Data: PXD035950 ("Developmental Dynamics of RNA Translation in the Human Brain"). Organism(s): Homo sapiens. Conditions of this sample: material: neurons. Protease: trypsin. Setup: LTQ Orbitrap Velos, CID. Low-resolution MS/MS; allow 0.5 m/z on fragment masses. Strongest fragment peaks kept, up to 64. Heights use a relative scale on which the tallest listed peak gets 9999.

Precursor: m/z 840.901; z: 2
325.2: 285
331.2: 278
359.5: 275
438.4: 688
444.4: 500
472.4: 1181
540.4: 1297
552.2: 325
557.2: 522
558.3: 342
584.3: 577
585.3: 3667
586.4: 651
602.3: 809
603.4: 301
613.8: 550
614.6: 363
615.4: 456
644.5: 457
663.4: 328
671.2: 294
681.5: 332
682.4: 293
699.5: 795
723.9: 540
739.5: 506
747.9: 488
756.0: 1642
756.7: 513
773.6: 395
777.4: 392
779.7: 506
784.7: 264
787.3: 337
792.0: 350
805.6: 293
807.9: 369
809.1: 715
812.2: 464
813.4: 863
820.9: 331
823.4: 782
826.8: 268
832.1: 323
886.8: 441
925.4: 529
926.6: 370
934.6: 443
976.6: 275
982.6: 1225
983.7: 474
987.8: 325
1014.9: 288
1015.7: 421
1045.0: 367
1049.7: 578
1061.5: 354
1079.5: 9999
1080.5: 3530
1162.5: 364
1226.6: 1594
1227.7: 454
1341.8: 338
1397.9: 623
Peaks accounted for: y4 = 552.2 | y7 = 925.4 | y9 = 1079.5 | y9++ = 540.4 | y10 = 1226.6 | y13++ = 756.0 | b6 = 602.3 | b7 = 699.5 | y9-H2O = 1061.5 | b5-NH3 = 438.4 | b6-H2O = 584.3 | b6-NH3 = 585.3 | b8-NH3 = 739.5 | y8 or b10-H2O = 982.6 | b6-NH3 iso1 = 586.4 | b6 iso1 = 603.4 | y7 iso1 = 926.6 | y9 iso1 = 1080.5 | y10 iso1 = 1227.7
Peptide matches:
1) GLLGNFPGPFEEEM(ox)K	high
Share of listed intensity explained: 60%
From protein: Acid ceramidase (ASAH1, Q13510)
Protein positions: 103-117
Neutral mass: 1679.787 Da
Order not shown by the fragments: G1-L2, L3-N5, P9-E11, E12-K15